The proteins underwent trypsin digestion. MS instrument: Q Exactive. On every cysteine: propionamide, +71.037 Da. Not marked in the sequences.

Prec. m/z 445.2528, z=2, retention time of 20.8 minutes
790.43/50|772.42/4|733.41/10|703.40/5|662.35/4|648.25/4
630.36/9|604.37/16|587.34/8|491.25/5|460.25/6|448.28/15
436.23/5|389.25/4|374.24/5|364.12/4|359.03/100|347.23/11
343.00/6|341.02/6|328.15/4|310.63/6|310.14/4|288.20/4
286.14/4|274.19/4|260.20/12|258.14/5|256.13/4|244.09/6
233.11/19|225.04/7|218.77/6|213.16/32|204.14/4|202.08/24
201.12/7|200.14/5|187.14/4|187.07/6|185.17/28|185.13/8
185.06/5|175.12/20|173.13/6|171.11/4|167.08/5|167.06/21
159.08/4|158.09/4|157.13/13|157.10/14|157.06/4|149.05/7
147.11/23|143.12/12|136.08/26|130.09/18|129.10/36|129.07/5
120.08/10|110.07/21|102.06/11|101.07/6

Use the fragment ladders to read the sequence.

The 2+ precursor ion, m/z 445.2528, has neutral mass 888.491 Da.

Start at 19.018 (water plus a proton) and follow the y series from the C-terminus:
y1 147.11: +128.09 = K
y2 260.20: +113.09 = L/I
y3 347.23: +87.03 = S
y4 448.28: +101.05 = T
y? 604.37: +156.09 = possibly R, or G + V (order not shown)
y? 733.41: +129.04 = E
y? 790.43: +57.02 = G
Last y ion to whole peptide (MH+): 99.07 = V

b series, N-terminal residue first, counted from a proton (1.007):
b? 157.10: +156.09 = possibly R, or G + V (order not shown)
b? 286.14: +129.04 = E

Sequence with mass gaps: VGE<gap 156.09>TSLK. Mass does not tell L from I, so L stands for either.

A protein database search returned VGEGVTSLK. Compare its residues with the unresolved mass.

The gap of 156.09 is GV, calculated 156.090.
Whole peptide: calculated 888.492 Da, measured 888.491.

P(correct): 99%
What each peak is:
147.11: y1
260.20: y2
347.23: y3
448.28: y4
604.37: y6
733.41: y7
790.43: y8
157.10: b2
286.14: b3
130.09: y1-17
587.34: y6-17
772.42: y8-18
129.10: a2
258.14: a3
244.09: internal-GEG
102.06: imm. E